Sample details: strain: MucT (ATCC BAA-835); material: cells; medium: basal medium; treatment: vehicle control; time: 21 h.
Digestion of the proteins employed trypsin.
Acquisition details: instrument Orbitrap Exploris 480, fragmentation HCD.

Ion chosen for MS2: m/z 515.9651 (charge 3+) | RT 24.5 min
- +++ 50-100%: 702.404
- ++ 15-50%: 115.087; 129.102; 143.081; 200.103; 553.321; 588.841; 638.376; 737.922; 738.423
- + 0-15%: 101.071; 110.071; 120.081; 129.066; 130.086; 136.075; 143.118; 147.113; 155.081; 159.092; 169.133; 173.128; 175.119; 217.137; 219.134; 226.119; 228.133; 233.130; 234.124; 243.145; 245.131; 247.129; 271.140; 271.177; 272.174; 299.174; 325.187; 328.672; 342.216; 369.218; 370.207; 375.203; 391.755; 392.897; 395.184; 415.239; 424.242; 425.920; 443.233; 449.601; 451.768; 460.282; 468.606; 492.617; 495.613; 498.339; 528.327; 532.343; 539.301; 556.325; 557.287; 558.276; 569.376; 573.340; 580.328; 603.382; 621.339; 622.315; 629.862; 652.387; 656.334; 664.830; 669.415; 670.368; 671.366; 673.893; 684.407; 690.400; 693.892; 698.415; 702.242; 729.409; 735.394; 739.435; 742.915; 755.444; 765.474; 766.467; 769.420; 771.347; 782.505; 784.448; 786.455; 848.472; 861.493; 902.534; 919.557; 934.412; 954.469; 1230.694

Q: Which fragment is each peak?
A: 175.119 y1 +R | 556.325 y4 +PQR | 669.415 y5 +L | 782.505 y6 +L | 391.755 y6++ | 919.557 y7 +H | 460.282 y7++ | 553.321 y8++ +W | 588.841 y9++ +A | 638.376 y10++ +V | 673.893 y11++ +A | 449.601 y11+++ | 702.404 y12++ +G | 468.606 y12+++ | 737.922 y13++ +A | 143.081 b2 +AA | 200.103 b3 +G | 271.140 b4 +A | 370.207 b5 +V | 539.301 y4-NH3 | 652.387 y5-NH3 | 765.474 y6-NH3 | 902.534 y7-NH3 | 451.768 y7-NH3++ | 580.328 y9-NH3++ | 629.862 y10-NH3++ | 693.892 y12-NH3++ | 729.409 y13-NH3++ | 115.087 a2 | 243.145 a4 | 342.216 a5 | 129.066 internal AG | 226.119 internal PQ | 228.133 internal GAV | 395.184 internal AWH | 101.071 immonium Q | 110.071 immonium H | 159.092 immonium W | 738.423 y13++ 13C

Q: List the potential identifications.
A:
#1 AAGAVAWHLLPQRR [almost certain, 99%]